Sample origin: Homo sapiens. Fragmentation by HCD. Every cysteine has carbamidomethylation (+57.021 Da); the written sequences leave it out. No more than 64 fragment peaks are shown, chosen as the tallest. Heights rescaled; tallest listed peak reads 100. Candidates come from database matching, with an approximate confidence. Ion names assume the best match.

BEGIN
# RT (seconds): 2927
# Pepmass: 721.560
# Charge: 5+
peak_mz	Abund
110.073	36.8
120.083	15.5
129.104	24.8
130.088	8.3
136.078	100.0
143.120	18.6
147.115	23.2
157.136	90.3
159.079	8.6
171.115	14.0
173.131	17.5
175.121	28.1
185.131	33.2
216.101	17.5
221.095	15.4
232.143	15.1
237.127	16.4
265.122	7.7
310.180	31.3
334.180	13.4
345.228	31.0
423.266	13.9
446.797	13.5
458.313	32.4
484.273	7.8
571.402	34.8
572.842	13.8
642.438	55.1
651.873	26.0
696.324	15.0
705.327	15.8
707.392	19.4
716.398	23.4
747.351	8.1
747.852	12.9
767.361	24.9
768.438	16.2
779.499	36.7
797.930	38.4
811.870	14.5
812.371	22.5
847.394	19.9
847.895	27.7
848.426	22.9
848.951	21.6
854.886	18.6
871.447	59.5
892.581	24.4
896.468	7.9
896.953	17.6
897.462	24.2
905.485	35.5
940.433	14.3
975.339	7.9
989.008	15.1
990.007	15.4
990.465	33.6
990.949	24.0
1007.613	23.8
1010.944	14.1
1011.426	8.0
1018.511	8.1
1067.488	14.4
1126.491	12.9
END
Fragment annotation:
110.073,H immonium
136.078,Y immonium
175.121,y1
232.143,y2
345.228,y3
446.797,y8^2
458.313,y4
571.402,y5
572.842,y10^2
642.438,y6
651.873,y12^2
707.392,y13-H2O^2
716.398,y13^2
779.499,y7
797.930,y14^2
892.581,y8
896.468,y16-H2O^2
896.953,y16-NH3^2
897.462,y16-NH3^2 13C
905.485,y16^2
1007.613,y9
Shortlist:
  DEYHVIRHAM(ox)NLEAVNTYEGTHDIHALILGR - fairly high, 90%
Modified residues: oxidation on M10
Chemical formula: C157H243N47O49S
Monoisotopic mass: 3602.7688 Da
Intensity explained: 43%
Bond coverage: 14 of 30
Protein: Glutaryl-CoA dehydrogenase, mitochondrial (GCDH, Q92947)
Protein positions: 396-426
Order taken from the database: D1-V15, N16-T17, G20-T21